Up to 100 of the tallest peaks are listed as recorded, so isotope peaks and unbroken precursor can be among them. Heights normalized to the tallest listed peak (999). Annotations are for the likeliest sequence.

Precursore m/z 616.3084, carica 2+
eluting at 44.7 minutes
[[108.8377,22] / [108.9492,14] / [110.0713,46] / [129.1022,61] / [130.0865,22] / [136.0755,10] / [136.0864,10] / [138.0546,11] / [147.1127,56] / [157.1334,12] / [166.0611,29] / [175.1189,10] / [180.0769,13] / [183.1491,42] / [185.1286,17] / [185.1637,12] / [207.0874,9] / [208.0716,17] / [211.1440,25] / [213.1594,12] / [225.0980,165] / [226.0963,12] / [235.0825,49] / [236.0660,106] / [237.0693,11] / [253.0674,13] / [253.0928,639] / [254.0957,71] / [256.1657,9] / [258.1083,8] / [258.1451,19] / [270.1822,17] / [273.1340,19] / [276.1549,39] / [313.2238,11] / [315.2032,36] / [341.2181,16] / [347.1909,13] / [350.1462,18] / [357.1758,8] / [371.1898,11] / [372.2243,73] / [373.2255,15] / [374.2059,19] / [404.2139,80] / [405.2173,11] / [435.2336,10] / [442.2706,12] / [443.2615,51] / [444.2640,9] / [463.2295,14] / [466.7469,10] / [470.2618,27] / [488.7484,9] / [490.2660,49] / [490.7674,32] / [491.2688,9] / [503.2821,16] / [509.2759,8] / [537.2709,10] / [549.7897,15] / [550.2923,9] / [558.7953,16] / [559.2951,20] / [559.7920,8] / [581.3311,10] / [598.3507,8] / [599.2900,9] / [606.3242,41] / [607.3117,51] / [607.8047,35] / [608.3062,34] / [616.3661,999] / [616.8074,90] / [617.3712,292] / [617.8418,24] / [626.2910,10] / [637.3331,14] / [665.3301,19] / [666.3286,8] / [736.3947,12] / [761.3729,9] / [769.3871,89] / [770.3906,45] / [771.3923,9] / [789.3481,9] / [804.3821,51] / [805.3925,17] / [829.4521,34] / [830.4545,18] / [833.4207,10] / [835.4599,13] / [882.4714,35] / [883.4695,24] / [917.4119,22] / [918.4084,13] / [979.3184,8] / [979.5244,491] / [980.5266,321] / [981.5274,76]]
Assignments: 147.1127: y1 +K, 315.2032: y3 +PA, 372.2243: y4 +G, 443.2615: y5 +A, 606.3242: y6 +Y, 769.3871: y7 +Y, 882.4714: y8 +I, 979.5244: y9 +P, 490.2660: y9^2+, 558.7953: y10^2+ +H, 253.0928: b2 +DH, 350.1462: b3 +P, 463.2295: b4 +I, 626.2910: b5 +Y, 917.4119: b8 +YAG, 129.1022: y1-18, 130.0865: y1-17, 235.0825: b2-18, 225.0980: a2, 435.2336: a4, 183.1491: internal PI-28, 211.1440: internal PI, 374.2059: internal PIY, 537.2709: internal PIYY, 608.3062: internal PIYYA, 665.3301: internal PIYYAG, 110.0713: Imm-H, 136.0755: Imm-Y, 254.0957: b2 isotope, 373.2255: y4 isotope, 444.2640: y5 isotope, 490.7674: y9^2+ isotope, 491.2688: y9^2+ 2nd isotope, 559.2951: y10^2+ isotope, 559.7920: y10^2+ 2nd isotope, 666.3286: internal PIYYAG isotope, 770.3906: y7 isotope, 771.3923: y7 2nd isotope, 883.4695: y8 isotope, 918.4084: b8 isotope, 980.5266: y9 isotope, 981.5274: y9 2nd isotope
Assignment: DHPIYYAGPAK [99%]
Modified residues: none | Elemental formula: C58H82N14O16 | Calculated mass: 1230.6033 Da | Intensity explained: 54% | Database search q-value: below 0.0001

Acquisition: The enzyme used for digestion was trypsin. Recorded with HCD fragmentation (instrument: Orbitrap Exploris 480).